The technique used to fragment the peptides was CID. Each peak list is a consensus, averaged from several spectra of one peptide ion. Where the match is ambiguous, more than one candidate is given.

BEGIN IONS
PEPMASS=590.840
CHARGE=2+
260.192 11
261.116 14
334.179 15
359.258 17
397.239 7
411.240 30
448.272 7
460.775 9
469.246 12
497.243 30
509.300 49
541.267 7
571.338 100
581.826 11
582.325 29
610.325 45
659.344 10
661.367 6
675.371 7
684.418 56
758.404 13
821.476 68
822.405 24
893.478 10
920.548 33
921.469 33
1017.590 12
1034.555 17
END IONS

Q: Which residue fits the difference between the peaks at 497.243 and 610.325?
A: Delta = 113.082; match: leucine or isoleucine (L/I) (residue mass 113.084).

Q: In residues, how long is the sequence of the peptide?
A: Residue count: 10.

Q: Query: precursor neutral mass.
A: In daltons, 1179.665, from (m/z − 1.00728) × 2.

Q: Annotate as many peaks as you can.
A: 260.19 [y2], 359.26 [y3], 571.34 [y5], 684.42 [y6], 821.48 [y7], 411.24 [y7 2+], 920.55 [y8], 460.78 [y8 2+], 1017.59 [y9], 509.30 [y9 2+], 261.12 [b2], 497.24 [b4], 610.33 [b5], 822.41 [b7], 921.47 [b8], 1034.56 [b9], 469.25 [a4], 893.48 [a8], 581.83 [parent-H2O 2+], 582.33 [parent-NH3 2+], 334.18 [int(PVH)], 659.34 [int(PVHIPD)]

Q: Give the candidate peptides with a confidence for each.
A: YPVHIPDVLK [0.99]

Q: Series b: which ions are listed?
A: b2, b4, b5, b7, b8 and b9.

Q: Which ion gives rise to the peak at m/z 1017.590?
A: m/z 1017.590 is due to y9, that is, the last 9 residues (PVHIPDVLK), charge 1+.

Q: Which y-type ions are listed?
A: y2, y3, y5, y6, y7, y8 and y9.